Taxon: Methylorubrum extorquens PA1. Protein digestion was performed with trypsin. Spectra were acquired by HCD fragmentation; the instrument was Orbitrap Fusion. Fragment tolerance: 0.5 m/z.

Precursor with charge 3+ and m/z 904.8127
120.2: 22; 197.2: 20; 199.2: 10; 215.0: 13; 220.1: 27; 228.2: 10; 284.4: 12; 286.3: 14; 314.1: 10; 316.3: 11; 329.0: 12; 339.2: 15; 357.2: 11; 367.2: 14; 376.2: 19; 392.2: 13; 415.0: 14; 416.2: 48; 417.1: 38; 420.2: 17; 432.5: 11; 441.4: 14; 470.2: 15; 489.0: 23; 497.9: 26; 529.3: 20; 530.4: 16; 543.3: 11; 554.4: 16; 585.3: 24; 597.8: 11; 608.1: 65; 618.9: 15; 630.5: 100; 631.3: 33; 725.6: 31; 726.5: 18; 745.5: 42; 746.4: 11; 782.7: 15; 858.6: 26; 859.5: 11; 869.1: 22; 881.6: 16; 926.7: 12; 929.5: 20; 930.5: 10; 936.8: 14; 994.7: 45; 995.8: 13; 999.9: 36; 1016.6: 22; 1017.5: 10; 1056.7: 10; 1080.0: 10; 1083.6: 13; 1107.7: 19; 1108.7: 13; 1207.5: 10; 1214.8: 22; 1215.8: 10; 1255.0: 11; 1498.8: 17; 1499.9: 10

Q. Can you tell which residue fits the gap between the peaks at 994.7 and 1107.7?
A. The step is 113.0; leucine or isoleucine (L/I) has residue mass 113.1 and matches it.

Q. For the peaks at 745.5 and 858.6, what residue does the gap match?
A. The observed gap, 113.1, agrees with the residue mass of leucine or isoleucine (L/I), 113.1.

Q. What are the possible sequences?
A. TVAQRPEVILFDEPTSALDPISTGR
Conf.: 99%

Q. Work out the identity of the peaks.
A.
ion	m/z
imm(F)	120.2
y4	420.2
b8++	441.4
b9++	497.9
b10++	554.4
y12++	608.1
y6	630.5
y7	745.5
y7 isotope	746.4
y8	858.6
y8 isotope	859.5
b8	881.6
y9	929.5
y9 isotope	930.5
b9	994.7
b9 isotope	995.8
y10	1016.6
y10 isotope	1017.5
b10	1107.7
b10 isotope	1108.7
y12	1214.8
y12 isotope	1215.8
b13	1498.8
b13 isotope	1499.9

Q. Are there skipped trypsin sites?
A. None were missed.

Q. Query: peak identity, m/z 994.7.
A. mz=994.7; ion=b9; description=the first 9 residues (TVAQRPEVI), charge 1+